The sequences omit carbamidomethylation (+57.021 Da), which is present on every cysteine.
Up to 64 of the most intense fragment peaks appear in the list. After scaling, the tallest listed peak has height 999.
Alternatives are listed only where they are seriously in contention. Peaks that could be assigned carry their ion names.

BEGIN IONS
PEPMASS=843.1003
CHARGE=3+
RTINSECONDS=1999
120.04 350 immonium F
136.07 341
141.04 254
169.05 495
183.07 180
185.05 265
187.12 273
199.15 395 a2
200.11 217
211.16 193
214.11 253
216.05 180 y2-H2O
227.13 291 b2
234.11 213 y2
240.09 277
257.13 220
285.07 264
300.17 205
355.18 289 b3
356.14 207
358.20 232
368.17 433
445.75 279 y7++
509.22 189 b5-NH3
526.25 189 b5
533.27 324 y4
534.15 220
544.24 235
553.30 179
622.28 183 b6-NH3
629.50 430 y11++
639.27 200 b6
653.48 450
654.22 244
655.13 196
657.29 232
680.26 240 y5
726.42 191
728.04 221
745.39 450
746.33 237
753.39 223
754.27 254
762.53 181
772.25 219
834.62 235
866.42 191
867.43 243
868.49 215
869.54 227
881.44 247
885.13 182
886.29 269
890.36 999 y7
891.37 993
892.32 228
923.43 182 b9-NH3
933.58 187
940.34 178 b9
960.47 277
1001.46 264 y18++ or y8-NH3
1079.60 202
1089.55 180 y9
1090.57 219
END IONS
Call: ILQGNLGDENTDPAAQPLFWISK
Certainty: 0.99
Could also be: none close
Mods: none | Formula: C114H175N29O36 | Theoretical neutral mass: 2526.2755 Da | Precursor error: +1.4 ppm | Matched intensity: 32% | Bond coverage: 11 of 22 | Organism: Drosophila melanogaster | Precursor neutral mass: 2526.279 Da

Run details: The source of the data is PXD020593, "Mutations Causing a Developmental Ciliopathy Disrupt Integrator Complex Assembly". Species listed for the study: Drosophila melanogaster and Homo sapiens. Recorded for this sample: strain: S2. Cleavage enzyme: trypsin. The mass spectrometer used for acquisition was Orbitrap Fusion. Fragment tolerance: 0.5 m/z.